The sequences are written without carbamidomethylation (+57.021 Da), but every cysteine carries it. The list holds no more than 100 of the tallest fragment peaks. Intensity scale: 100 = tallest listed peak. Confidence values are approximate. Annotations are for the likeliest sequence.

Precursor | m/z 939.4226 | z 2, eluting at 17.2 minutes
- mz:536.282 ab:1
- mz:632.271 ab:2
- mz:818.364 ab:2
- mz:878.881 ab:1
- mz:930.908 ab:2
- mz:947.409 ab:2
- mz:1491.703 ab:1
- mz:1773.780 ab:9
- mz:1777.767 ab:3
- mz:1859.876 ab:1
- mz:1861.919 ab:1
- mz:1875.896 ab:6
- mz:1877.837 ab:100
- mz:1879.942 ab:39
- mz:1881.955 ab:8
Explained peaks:
mz,ion
818.36,y6
947.41,y7 +E
632.27,b5
930.91,precursor-NH3^2
1877.84,precursor
Potential peptides: {"[Carbamyl]-VKDMDLWEQQEEER": "30%"}
Measured neutral mass: 1876.831 Da

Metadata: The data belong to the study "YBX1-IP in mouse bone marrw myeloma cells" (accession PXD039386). Sample from Mus musculus. The sample: material: bone marrow myeloma cells; treatment: immunoprecipitation with anti-YBX1 antibody; extract: YBX1 immunoprecipitate, in-gel trypsin digest. Digestion enzyme: trypsin. Spectra were recorded on Q Exactive HF using CID fragmentation.